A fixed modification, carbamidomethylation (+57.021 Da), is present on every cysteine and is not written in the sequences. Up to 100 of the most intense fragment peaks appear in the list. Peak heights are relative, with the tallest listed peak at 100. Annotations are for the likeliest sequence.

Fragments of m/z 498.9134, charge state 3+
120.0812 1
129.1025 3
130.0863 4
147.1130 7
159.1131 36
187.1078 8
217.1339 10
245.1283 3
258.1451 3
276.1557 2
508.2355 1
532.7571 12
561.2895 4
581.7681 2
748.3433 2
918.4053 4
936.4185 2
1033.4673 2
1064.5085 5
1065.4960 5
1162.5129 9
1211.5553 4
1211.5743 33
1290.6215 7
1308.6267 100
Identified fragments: 147.1130 y1, 276.1557 y2, 561.2895 y5, 1064.5085 y9, 532.7571 y9++, 1211.5743 y10, 1308.6267 y11, 187.1078 b2, 129.1025 y1-H2O, 130.0863 y1-NH3, 258.1451 y2-H2O, 1290.6215 y11-H2O, 159.1131 a2, 217.1339 int. PF-CO, 245.1283 int. PF, 748.3433 int. PFSMRE, 120.0812 Imm-F
Match: SVPFSMREPSTEK
How sure: very high
Alternatives: none
Chemical formula: C64H103N17O22S
Calculated mass: 1493.7184 Da
Share of listed intensity explained: 89%
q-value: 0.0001
Taxon: Trichoplusia ni

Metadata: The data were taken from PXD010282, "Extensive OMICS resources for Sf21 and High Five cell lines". Species in the dataset: Spodoptera frugiperda and Trichoplusia ni. The sample: strain: High Five; material: cells; extract: tryptic peptides, high pH reversed-phase prefractionated; method: MaxQuant Andromeda peak list, HCD FTMS. The peptides result from digestion with trypsin. Peaks come from MaxQuant's processed lists, in which most multiply charged fragments are given as 1+.